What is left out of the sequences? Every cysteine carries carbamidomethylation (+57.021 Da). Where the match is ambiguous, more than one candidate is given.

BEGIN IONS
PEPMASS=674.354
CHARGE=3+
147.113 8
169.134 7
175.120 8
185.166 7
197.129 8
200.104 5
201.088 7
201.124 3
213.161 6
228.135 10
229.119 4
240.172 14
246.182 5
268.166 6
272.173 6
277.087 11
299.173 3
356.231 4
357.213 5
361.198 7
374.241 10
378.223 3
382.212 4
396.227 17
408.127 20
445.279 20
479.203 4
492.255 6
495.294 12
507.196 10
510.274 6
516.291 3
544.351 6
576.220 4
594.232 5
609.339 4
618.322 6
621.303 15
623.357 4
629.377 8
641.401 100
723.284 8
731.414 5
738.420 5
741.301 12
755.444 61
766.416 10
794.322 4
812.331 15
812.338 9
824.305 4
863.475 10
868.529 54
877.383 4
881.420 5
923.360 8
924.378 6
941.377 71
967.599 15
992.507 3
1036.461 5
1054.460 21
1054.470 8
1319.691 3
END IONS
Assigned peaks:
147.113: y1
246.182: y2
374.241: y3
445.279: y4
544.351: y5
641.401: y6
755.444: y7
378.223: y7++
868.529: y8
967.599: y9
277.087: b2
408.127: b3
507.196: b4
594.232: b5
741.301: b6
812.331: b7
941.377: b8
1054.460: b9
356.231: y3-H2O
357.213: y3-NH3
738.420: y7-NH3
576.220: b5-H2O
723.284: b6-H2O
794.322: b7-H2O
877.383: b8-CH4SO
923.360: b8-H2O
1036.461: b9-H2O
479.203: a4
169.134: PV-CO internal
185.166: LV-CO internal
197.129: PV internal
200.104: AQ internal
201.088: AE internal
213.161: LV internal
228.135: LN internal
268.166: PVA internal
299.173: VAQ internal
382.212: NPVA internal
396.227: PVAQ internal
495.294: PVAQV internal
Ranking:
#1 M[Oxidation]EMVSFAELVLNPVAQVK (98%)
Elemental formula: C90H149N21O27S2
Monoisotopic mass: 2020.0373 Da
Matched intensity: 79%
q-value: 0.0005
Measured neutral mass: 2020.040 Da
Order not shown by the fragments: M1-E2

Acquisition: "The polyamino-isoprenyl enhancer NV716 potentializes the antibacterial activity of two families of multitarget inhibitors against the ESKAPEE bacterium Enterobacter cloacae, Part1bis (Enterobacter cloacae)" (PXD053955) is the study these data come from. The sample originates from Enterobacter cloacae. Conditions of this sample: strain: ATCC 23355; material: cell lysate; extract: streptavidin enrichment of click-labelled proteins. Enzyme: trypsin. Note that the instrument was Q Exactive Plus. Fragments with a clear isotope pattern were recalculated as singly charged ions.